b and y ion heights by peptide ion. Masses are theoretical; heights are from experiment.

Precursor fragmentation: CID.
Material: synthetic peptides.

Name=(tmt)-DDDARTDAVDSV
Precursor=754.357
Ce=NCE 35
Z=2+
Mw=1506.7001
mz[652.302] = 100 b10++
mz[575.251] = 46 b3
mz[933.464] = 31 y9
mz[509.736] = 24 b7++
mz[460.224] = 10 b2
mz[695.818] = 9 b11++
mz[594.788] = 7 b9++
mz[1048.491] = 6 y10
mz[545.254] = 5 b8++
mz[345.197] = 4 b1
mz[706.325] = 3 y7
mz[1163.517] = 3 y11
mz[582.262] = 2 y11++
mz[646.288] = 2 b4
mz[1018.464] = 2 b7
mz[802.389] = 1 b5
mz[862.427] = 1 y8
mz[1188.569] = 1 b9

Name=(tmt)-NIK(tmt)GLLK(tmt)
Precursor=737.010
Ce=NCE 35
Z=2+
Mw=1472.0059
mz[602.444] = 100 y3
mz[659.465] = 77 y4
mz[376.276] = 35 y1
mz[1097.745] = 32 b6
mz[814.555] = 30 b3
mz[984.661] = 29 b5
mz[1016.723] = 28 y5
mz[489.360] = 21 y2
mz[344.213] = 20 b1
mz[565.407] = 19 y6++
mz[549.376] = 14 b6++
mz[1129.807] = 14 y6
mz[492.834] = 13 b5++
mz[457.297] = 12 b2
mz[871.577] = 11 b4
mz[508.865] = 5 y5++
mz[436.292] = 3 b4++

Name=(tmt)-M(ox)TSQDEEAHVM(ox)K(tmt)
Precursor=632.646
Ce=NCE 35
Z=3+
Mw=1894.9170
mz[523.311] = 100 y2
mz[415.741] = 67 y5++
mz[544.784] = 67 y7++
mz[637.780] = 67 b9++
mz[687.314] = 67 b10++
mz[380.223] = 50 y4++
mz[622.380] = 50 y3
mz[1137.493] = 50 b8
mz[376.276] = 33 y1
mz[808.371] = 33 b5
mz[1066.456] = 33 b7
mz[760.367] = 17 y11++

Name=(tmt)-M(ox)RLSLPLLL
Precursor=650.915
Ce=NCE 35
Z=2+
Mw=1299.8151
mz[585.367] = 100 b8++
mz[528.826] = 37 b7++
mz[846.507] = 7 b5
mz[455.323] = 6 y4
mz[472.283] = 6 b6++
mz[245.186] = 4 y2
mz[1056.644] = 4 b7
mz[423.757] = 3 b5++
mz[533.307] = 2 b2
mz[377.206] = 1 b1
mz[568.407] = 1 y5
mz[733.423] = 1 b4

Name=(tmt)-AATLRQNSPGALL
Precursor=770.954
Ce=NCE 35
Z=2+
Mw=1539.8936
mz[648.865] = 100 b11++
mz[705.407] = 98 b12++
mz[613.346] = 25 b10++
mz[1071.611] = 14 b8
mz[536.309] = 13 b8++
mz[742.477] = 13 b5
mz[470.297] = 11 y5
mz[1240.701] = 9 y12
mz[301.207] = 7 b1
mz[492.793] = 7 b7++
mz[671.372] = 7 y7
mz[1169.664] = 7 y11
mz[473.292] = 6 b3
mz[586.376] = 6 b4
mz[984.579] = 6 b7
mz[372.244] = 5 b2
mz[955.532] = 5 y9
mz[1068.616] = 5 y10
mz[557.329] = 4 y6
mz[585.336] = 4 y11++
mz[1296.722] = 4 b11
mz[870.536] = 3 b6
mz[584.835] = 2 b9++
mz[620.854] = 2 y12++
mz[799.431] = 2 y8
mz[1225.685] = 2 b10
mz[373.245] = 1 y4
mz[435.772] = 1 b6++
mz[478.270] = 1 y9++
mz[534.812] = 1 y10++

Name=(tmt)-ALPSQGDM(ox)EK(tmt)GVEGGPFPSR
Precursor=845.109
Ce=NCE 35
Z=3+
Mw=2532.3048
mz[818.422] = 100 y13++
mz[898.483] = 67 b7
mz[1060.518] = 67 y18++
mz[717.368] = 50 y7
mz[908.979] = 50 b13++
mz[414.291] = 33 b2
mz[680.383] = 33 y11++
mz[794.924] = 33 b11++
mz[1088.061] = 33 b17++
mz[301.207] = 17 b1
mz[766.413] = 17 b10++
mz[1002.500] = 17 y10
mz[1117.060] = 17 y19++
mz[1180.104] = 17 b19++

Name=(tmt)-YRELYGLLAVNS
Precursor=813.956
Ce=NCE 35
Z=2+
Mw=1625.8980
mz[654.879] = 100 b9++
mz[761.435] = 76 b11++
mz[704.414] = 61 b10++
mz[619.361] = 37 b8++
mz[1308.751] = 11 b9
mz[562.819] = 10 b7++
mz[791.461] = 10 b4
mz[1237.714] = 10 b8
mz[1124.630] = 9 b7
mz[678.377] = 6 b3
mz[1407.820] = 6 b10
mz[954.525] = 4 b5
mz[506.277] = 3 b6++
mz[549.335] = 3 b2
mz[1011.546] = 3 b6

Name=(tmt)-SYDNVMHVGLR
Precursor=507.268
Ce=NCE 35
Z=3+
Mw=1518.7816
mz[581.352] = 100 y5
mz[709.335] = 60 b4
mz[444.293] = 59 y4
mz[808.404] = 55 b5
mz[538.755] = 52 b7++
mz[712.392] = 52 y6
mz[345.224] = 47 y3
mz[595.292] = 39 b3
mz[291.180] = 36 y5++
mz[463.255] = 34 y8++
mz[939.444] = 33 b6
mz[356.700] = 24 y6++
mz[588.289] = 22 b8++
mz[616.800] = 12 b9++
mz[480.266] = 9 b2
mz[673.342] = 8 b10++
mz[175.119] = 6 y1
mz[406.234] = 6 y7++
mz[811.461] = 3 y7
mz[288.203] = 2 y2
mz[317.202] = 2 b1
mz[520.769] = 2 y9++
mz[602.301] = 1 y10++

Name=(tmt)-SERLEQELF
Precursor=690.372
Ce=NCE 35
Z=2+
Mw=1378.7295
mz[551.291] = 100 b7++
mz[607.833] = 89 b8++
mz[486.769] = 13 b6++
mz[422.740] = 12 b5++
mz[1101.574] = 7 b7
mz[446.245] = 6 b2
mz[844.473] = 6 b5
mz[934.499] = 6 y7
mz[536.271] = 4 y4
mz[602.346] = 3 b3
mz[972.531] = 3 b6
mz[279.170] = 2 y2
mz[317.202] = 2 b1
mz[532.275] = 2 y8++
mz[1063.542] = 2 y8
mz[1214.658] = 2 b8
mz[358.219] = 1 b4++
mz[715.430] = 1 b4

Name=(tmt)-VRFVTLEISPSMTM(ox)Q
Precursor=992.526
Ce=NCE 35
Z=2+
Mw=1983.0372
mz[919.491] = 100 b14++
mz[1274.767] = 38 b9
mz[845.974] = 30 b13++
mz[1187.735] = 30 b8
mz[1074.651] = 21 b7
mz[710.285] = 20 y6
mz[797.317] = 16 y7
mz[910.401] = 15 y8
mz[945.608] = 12 b6
mz[731.477] = 7 b4
mz[795.450] = 6 b12++
mz[1589.892] = 6 b12
mz[729.930] = 5 b11++
mz[637.887] = 4 b9++
mz[828.410] = 4 y14++
mz[832.524] = 4 b5
mz[1458.852] = 3 b11
mz[1690.940] = 3 b13
mz[395.159] = 2 y3
mz[526.200] = 2 y4
mz[686.414] = 2 b10++
mz[329.239] = 1 b1
mz[485.340] = 1 b2
mz[594.371] = 1 b8++
mz[632.408] = 1 b3
mz[1039.443] = 1 y9
mz[1152.527] = 1 y10
mz[1253.575] = 1 y11
mz[1655.813] = 1 y14

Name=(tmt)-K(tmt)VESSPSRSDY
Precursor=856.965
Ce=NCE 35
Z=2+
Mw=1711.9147
mz[766.428] = 100 b10++
mz[815.539] = 9 b3
mz[898.390] = 8 y8
mz[587.428] = 5 b1
mz[665.398] = 5 b8++
mz[686.497] = 3 b2
mz[708.914] = 3 b9++
mz[724.326] = 3 y6
mz[1126.501] = 3 y10
mz[514.220] = 2 y9++
mz[811.358] = 2 y7
mz[989.603] = 2 b5
mz[1027.433] = 2 y9
mz[902.571] = 1 b4

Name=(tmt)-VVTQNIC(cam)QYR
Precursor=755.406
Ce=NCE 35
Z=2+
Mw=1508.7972
mz[1181.573] = 100 y9
mz[1082.505] = 64 y8
mz[329.239] = 54 b1
mz[884.540] = 43 b6
mz[771.456] = 32 b5
mz[428.307] = 31 b2
mz[853.398] = 24 y6
mz[657.413] = 20 b4
mz[626.271] = 19 y4
mz[981.457] = 19 y7
mz[529.355] = 17 b3
mz[1335.693] = 16 b9
mz[1044.571] = 15 b7
mz[1172.630] = 15 b8
mz[739.356] = 14 y5
mz[466.241] = 7 y3
mz[338.182] = 4 y2
mz[427.203] = 2 y6++
mz[591.290] = 2 y9++